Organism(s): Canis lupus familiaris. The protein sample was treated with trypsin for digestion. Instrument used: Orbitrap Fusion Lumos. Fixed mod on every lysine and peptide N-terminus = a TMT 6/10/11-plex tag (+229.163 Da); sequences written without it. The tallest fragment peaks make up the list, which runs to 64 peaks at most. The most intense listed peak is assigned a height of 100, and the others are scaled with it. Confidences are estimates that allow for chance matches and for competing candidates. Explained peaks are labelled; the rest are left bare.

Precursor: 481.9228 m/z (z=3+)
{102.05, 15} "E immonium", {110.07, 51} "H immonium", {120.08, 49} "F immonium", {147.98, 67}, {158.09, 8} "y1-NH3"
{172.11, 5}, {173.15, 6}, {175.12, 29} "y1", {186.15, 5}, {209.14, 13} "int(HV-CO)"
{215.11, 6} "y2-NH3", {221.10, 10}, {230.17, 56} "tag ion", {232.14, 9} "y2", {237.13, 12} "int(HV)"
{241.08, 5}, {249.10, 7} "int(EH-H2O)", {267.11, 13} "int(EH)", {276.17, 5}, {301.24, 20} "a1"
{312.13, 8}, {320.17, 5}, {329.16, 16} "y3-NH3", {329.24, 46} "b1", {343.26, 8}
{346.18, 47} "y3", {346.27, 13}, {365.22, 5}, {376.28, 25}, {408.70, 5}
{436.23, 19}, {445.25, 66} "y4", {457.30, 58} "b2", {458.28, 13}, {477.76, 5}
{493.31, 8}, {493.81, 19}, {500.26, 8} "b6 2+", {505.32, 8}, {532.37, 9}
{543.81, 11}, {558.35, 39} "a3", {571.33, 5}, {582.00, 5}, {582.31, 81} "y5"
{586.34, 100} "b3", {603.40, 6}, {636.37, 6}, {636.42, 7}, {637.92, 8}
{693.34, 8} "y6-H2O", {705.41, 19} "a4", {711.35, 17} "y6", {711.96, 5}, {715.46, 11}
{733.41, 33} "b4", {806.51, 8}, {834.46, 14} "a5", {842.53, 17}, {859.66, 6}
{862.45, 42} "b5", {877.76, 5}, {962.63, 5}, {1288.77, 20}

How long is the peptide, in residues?
10 residues in total.

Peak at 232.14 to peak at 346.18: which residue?
Peak-to-peak difference 114.04; matches asparagine (N), residue mass 114.04.

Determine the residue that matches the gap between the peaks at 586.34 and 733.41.
Between the peaks lies a gap of 147.07, matching phenylalanine (F), for which the residue mass is 147.07.

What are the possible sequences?
VQEFEHVNGR
Est. probability: 0.99

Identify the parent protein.
Chromodomain-helicase-DNA-binding protein 4 (A0A8C0P7P0), residues 1506 to 1515 (not unique: other genes encoding it, 2).

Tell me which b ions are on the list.
b1, b2, b3, b4, b5 and b6.

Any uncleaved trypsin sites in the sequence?
Missed cleavages: none.